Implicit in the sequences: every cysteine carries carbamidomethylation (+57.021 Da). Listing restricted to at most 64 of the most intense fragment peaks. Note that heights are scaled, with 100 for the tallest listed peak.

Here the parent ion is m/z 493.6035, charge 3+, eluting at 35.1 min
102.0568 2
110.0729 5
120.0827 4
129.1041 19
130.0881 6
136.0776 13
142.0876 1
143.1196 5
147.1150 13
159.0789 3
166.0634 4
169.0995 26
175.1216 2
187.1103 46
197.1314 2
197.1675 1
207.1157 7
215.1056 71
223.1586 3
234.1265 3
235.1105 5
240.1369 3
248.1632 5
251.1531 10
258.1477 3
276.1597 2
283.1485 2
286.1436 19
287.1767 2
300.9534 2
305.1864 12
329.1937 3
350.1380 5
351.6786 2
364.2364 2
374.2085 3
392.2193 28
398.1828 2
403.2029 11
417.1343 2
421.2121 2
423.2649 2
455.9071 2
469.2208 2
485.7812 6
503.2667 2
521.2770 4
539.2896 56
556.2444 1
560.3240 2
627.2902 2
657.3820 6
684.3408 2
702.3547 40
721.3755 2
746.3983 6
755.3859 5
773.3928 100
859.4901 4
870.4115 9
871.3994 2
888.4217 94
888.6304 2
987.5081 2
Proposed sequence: LHLQNDTPHYLK (confidence 0.90)
Chemical formula: C67H103N19O19; Calculated mass: 1477.7678 Da; Mass error: +14.1 ppm; Bonds covered: 9 of 11; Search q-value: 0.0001; From protein: Serine hydrolase domain-containing protein (RAK27_01335, A0AAW9K1T9); Location: 314-325; Measured neutral mass: 1477.789 Da; Order not fixed by the main ion series: N5-D6, Y10-L11
Labelled peaks:
110.0729 → imm H
129.1041 → y1-H2O+
130.0881 → y1-NH3+
136.0776 → imm Y
147.1150 → y1+
223.1586 → a2+
251.1531 → b2+
329.1937 → y5++
364.2364 → b3+
403.2029 → b7-NH3++
423.2649 → y3+
455.9071 → y11+++
560.3240 → y4+
657.3820 → y5+
721.3755 → b6+
987.5081 → y8+
Further peaks fit a co-eluting peptide: VDAYFSGTK (2+), giving b2+ 215.1056, y2+ 248.1632, b3+ 286.1436, y3+ 305.1864, y4+ 392.2193, y5+ 539.2896, y6+ 702.3547, y7+ 773.3928, y8+ 888.4217

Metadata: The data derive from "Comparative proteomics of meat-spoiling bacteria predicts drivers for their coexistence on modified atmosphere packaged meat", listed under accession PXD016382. Conditions of this sample: material: bacterial cells; medium: meat simulation medium; time: exponential growth phase. The digest was prepared with trypsin. MS2 spectra: HCD, acquired on Q Exactive HF-X.